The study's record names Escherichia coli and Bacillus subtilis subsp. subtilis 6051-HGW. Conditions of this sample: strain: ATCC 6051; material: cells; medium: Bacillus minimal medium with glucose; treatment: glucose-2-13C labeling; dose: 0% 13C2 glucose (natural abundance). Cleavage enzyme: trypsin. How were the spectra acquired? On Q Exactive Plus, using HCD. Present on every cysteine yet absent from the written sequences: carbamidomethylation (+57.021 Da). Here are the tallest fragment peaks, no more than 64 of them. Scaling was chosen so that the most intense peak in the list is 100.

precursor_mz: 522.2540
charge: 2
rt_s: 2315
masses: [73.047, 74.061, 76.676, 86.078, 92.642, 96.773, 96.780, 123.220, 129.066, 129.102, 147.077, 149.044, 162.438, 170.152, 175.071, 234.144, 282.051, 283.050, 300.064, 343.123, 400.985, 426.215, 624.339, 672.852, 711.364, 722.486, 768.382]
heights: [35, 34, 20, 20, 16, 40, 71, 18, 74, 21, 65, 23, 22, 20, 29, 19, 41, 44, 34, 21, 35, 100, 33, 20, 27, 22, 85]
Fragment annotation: [(234.144, "y2 +SK"), (624.339, "y5 +YNL"), (711.364, "y6 +S"), (768.382, "y7 +G"), (175.071, "b2 +SS"), (129.102, "y1-H2O"), (426.215, "y8-H2O²⁺"), (147.077, "a2"), (74.061, "imm(T)")]
Sequence: SSTGSYNLSK, 99%
PTMs: none; Cleavages seen: 5 of 9; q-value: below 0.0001; Precursor neutral mass: 1042.493 Da